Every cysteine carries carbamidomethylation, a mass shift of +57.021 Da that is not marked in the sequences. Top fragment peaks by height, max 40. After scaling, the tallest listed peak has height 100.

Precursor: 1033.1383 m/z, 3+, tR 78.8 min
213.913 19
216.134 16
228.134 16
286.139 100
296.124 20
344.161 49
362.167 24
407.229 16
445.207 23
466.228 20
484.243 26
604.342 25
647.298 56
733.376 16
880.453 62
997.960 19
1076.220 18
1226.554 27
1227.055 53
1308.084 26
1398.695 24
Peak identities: 604.342 -> y6+; 733.376 -> y7+ +E; 880.453 -> y8+ +F; 286.139 -> b3+ +IGD; 484.243 -> b5+ +PT; 647.298 -> b6+ +Y; 466.228 -> b5-H2O+; 228.134 -> int. QV
Best candidate: IGDPTYTEQVFDDGSGTRYDFEGATISR
Confidence: tentative

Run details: The material is from Microbacterium sp. Sample conditions: strain: HG3. Enzymatic digestion was performed using trypsin. Run on Q Exactive HF.